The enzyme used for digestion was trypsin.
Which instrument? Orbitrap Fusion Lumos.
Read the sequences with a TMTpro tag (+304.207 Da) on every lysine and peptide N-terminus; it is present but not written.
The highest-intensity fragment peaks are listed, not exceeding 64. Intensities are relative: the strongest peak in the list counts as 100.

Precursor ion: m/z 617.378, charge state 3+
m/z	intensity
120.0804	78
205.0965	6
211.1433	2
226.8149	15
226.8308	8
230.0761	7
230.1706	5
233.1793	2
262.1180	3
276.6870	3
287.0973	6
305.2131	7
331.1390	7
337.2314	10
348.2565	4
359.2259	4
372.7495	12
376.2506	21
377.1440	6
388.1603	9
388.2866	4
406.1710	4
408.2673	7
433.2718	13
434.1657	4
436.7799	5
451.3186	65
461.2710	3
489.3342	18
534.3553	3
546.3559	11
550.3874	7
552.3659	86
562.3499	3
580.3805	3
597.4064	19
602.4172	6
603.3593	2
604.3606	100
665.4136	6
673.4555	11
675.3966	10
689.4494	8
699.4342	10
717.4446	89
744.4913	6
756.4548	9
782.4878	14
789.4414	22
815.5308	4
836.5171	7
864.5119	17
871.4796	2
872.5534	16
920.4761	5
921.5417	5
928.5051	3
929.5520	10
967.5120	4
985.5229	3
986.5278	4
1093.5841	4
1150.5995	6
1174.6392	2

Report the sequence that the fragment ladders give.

From precursor m/z 617.378 and charge 3+, the neutral mass comes to 1849.112 Da.

y series from the C-terminal end, starting value H2O + H+ (19.018):
y1 451.3186: +432.3008 = K(+304.21)
y2 550.3874: +99.0688 = V
y3 665.4136: +115.0262 = D
Last y ion to MH+: 1184.71 = residues not identified by this step

b series (read from the N-terminus; start 1.007, a proton):
b1 376.2506: +375.2433 = A with the terminal +304.21
b2 489.3342: +113.0836 = L/I
b3 602.4172: +113.0830 = L/I
b4 673.4555: +71.0383 = A
b5 744.4913: +71.0358 = A
b6 815.5308: +71.0395 = A
b7 872.5534: +57.0226 = G

From b 872.5534, y 665.4136 and the neutral mass: 313.16 = residues not identified by this step

Partial sequence: ALLAAAG<313.16>DVK. L is written for L/I.

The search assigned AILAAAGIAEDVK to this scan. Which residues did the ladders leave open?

IAE weighs 313.164, for the gap of 313.16.
The whole peptide comes to 1849.117 Da, against 1849.112 measured.

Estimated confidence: 0.99
Marked peaks:
451.3186: y1
550.3874: y2
665.4136: y3
376.2506: b1
489.3342: b2
602.4172: b3
673.4555: b4
744.4913: b5
815.5308: b6
872.5534: b7
348.2565: a1
305.2131: intact tag